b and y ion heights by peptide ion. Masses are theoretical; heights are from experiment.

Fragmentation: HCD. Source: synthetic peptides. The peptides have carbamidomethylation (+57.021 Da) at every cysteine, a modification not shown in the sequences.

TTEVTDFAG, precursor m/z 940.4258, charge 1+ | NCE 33
203.103;39 = b2
294.145;20 = y3
332.145;100 = b3
409.172;17 = y4
431.214;50 = b4
510.219;8 = y5
532.261;20 = b5
647.288;20 = b6
794.357;9 = b7

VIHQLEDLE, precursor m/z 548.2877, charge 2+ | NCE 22
148.060;100 = y1
213.160;3 = b2
261.145;23 = y2
350.219;3 = b3
376.171;9 = y3
418.219;26 = b7++
474.761;29 = b8++
478.277;6 = b4
505.214;4 = y4
591.361;11 = b5
720.404;24 = b6
835.431;98 = b7
883.416;2 = y7
948.515;100 = b8

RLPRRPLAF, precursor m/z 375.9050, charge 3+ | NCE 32
166.086;100 = y1
237.123;20 = y2
262.177;10 = b4++
270.192;14 = b2
340.227;8 = b5++
380.235;31 = y6++
388.754;5 = b6++
428.761;27 = y7++
445.296;7 = b7++
447.260;5 = y4
485.303;24 = y8++
603.361;10 = y5
856.515;5 = y7

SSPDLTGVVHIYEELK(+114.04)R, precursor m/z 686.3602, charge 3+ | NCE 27
175.071;23 = b2
175.119;4 = y1
601.320;15 = y8++
650.854;8 = y9++
659.383;8 = y4
700.388;8 = y10++
728.899;42 = y11++
779.423;65 = y12++
788.426;8 = y5
835.965;50 = y13++
893.478;50 = y14++
942.005;100 = y15++
951.489;27 = y6
1064.573;12 = y7
1201.632;8 = y8